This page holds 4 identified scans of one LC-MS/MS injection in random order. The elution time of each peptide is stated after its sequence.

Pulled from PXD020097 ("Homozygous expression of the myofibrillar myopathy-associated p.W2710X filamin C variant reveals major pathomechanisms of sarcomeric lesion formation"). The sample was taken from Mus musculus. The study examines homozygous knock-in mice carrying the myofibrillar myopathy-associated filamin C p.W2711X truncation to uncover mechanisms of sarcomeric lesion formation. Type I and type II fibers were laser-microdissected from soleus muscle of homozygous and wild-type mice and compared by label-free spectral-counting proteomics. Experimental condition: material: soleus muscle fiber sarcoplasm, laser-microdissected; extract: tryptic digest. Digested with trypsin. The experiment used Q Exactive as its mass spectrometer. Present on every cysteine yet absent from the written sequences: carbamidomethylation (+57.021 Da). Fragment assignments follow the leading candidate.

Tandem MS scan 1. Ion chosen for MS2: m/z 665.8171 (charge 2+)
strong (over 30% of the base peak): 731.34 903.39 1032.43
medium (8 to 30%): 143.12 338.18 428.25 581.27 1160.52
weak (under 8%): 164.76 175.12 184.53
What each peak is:
- a2, 143.12
- y1, 175.12
- y2, 338.18
- b4, 428.25
- y5, 731.34
- y7, 903.39
- y8, 1032.43
- y9, 1160.52
Potential peptides:
1) GLKEGDTYEYR (99%)
RT: 25.9 min

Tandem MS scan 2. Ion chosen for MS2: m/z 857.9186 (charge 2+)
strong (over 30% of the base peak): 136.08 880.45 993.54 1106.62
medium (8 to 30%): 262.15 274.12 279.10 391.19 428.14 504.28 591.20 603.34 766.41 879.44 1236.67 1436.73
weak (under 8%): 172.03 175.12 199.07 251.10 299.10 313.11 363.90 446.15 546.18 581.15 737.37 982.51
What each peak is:
- Imm-Y, 136.08
- y1, 175.12
- a2, 251.10
- y2, 262.15
- b2, 279.10
- y3, 391.19
- y4, 504.28
- b6-18, 591.20
- y5, 603.34
- y6, 766.41
- y7, 880.45
- y8, 993.54
- y9, 1106.62
- y13, 1436.73
Potential peptides:
1) YDGGSEIINYVLESR (99%)
RT: 84.3 min

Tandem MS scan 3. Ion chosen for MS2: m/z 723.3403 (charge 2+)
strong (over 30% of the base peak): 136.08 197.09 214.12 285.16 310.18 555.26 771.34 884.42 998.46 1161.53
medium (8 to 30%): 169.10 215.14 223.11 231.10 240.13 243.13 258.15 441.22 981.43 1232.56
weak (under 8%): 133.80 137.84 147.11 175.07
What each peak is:
- Imm-Y, 136.08
- y1, 147.11
- b2-17, 197.09
- b2, 214.12
- b3, 285.16
- y2, 310.18
- y3, 441.22
- y4, 555.26
- y6, 771.34
- y7, 884.42
- y8-17, 981.43
- y8, 998.46
- y9, 1161.53
- y10, 1232.56
Potential peptides:
1) VNAYNISENMYK (99%)
RT: 49.1 min

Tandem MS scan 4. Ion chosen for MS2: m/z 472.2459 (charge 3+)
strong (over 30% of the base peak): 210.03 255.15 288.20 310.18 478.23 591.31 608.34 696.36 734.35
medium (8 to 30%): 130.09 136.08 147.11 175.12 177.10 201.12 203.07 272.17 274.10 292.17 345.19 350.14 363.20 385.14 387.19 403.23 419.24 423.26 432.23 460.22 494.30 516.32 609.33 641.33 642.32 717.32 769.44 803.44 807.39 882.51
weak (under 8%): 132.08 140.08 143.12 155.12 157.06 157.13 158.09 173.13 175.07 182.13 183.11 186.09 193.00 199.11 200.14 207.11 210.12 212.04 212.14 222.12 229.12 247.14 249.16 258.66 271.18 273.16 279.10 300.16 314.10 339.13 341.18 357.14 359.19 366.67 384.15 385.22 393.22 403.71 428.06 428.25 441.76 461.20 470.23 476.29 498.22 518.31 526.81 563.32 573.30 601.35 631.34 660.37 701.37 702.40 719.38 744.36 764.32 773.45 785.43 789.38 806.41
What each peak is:
- y1-17, 130.09
- Imm-Y, 136.08
- y1, 147.11
- b2-18, 182.13
- b2-17, 183.11
- b2, 200.14
- internal-SDA, 274.10
- y2-18, 292.17
- internal-DAI, 300.16
- y2, 310.18
- b3-18, 345.19
- internal-AYD, 350.14
- b3, 363.20
- internal-SDAI, 387.19
- b7^2, 403.71
- y3, 423.26
- b4-18, 460.22
- b4-17, 461.20
- y4-18, 476.29
- b4, 478.23
- y4, 494.30
- a5, 563.32
- b5-18, 573.30
- b5, 591.31
- y6, 696.36
- b6-18, 701.37
- b6, 719.38
- b7-17, 789.38
- b7, 806.41
- y7-17, 807.39
Potential peptides:
1) KAYDLQSDAIYK (99%)
RT: 39.8 min